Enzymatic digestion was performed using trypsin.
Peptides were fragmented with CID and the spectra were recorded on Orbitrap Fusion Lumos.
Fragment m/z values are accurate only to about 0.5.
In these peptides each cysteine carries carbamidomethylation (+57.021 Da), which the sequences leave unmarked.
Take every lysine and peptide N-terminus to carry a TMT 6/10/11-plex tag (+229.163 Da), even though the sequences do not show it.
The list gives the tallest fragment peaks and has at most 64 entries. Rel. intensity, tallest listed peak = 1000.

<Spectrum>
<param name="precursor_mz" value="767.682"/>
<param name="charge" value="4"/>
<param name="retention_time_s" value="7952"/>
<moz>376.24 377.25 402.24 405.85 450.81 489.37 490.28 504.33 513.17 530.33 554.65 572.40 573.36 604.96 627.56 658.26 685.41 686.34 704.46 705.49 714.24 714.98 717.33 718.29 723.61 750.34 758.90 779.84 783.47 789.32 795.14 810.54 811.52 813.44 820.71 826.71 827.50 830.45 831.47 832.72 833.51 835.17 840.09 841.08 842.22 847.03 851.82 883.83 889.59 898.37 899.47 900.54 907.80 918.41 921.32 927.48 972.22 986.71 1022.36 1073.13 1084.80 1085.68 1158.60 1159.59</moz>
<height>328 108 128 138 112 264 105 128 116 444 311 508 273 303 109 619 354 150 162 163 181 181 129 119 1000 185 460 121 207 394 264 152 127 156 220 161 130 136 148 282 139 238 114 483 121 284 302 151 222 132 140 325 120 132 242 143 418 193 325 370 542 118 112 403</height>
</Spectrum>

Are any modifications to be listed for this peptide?
No.

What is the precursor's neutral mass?
Take the m/z, subtract 1.00728, multiply what remains by 4, and you get 3066.699 Da.

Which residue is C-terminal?
Residue: lysine (K).

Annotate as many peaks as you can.
y_1+ +K = 376.24, y_3+ +PG = 530.33, y_6++ +ATT = 402.24, y_7+ +P = 900.54, y_7++ = 450.81, b_11++ = 750.34, b_13++ +KD = 986.71, b_13+++ = 658.26, b_15++ +PV = 1084.80, b_15+++ = 723.61

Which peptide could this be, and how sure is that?
FPLVADLFHDDKDPVPATTPGK
Posterior probability: 99%

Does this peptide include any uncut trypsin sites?
Yes: after K12 (1 in all).